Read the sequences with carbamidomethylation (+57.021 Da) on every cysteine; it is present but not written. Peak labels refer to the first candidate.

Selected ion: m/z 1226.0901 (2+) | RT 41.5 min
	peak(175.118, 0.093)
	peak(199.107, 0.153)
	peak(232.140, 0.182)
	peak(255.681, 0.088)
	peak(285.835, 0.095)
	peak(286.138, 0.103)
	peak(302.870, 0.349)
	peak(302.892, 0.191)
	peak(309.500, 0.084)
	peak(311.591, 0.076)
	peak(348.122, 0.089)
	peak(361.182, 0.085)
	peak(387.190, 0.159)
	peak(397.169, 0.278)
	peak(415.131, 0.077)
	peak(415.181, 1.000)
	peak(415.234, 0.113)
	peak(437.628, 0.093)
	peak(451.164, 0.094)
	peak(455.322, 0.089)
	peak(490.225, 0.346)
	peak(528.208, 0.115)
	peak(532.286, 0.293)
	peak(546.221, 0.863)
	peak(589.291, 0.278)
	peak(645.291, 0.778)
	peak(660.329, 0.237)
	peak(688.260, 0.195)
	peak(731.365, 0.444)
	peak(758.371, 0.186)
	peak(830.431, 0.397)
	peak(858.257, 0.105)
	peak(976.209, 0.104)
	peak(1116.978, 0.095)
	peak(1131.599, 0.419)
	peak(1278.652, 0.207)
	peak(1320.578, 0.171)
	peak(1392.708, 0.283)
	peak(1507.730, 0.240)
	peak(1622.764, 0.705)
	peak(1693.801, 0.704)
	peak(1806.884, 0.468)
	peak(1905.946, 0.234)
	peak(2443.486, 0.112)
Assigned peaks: 175.118 is y1; 232.140 is y2; 361.182 is y3; 490.225 is y4; 589.291 is y5; 660.329 is y6; 731.365 is y7; 830.431 is y8; 1131.599 is y11; 1278.652 is y12; 1392.708 is y13; 1507.730 is y14; 1622.764 is y15; 1693.801 is y16; 1806.884 is y17; 1905.946 is y18; 199.107 is b2; 286.138 is b3; 415.181 is b4; 546.221 is b5; 645.291 is b6; 758.371 is b7; 1320.578 is b12; 397.169 is b4-H2O; 528.208 is b5-H2O; 348.122 is internal SEM; 415.234 is internal MVLA
Potential peptides:
1. (+26)-TASEMVLADDNFSTIVAAVEEGR: likely

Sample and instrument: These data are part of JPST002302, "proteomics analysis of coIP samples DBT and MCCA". Source species: Mus musculus. Experimental condition: genotype: wild type; treatment: anti-MCCA antibody pull-down. The peptides come from proteins digested with trypsin. Instrument: Q Exactive, HCD.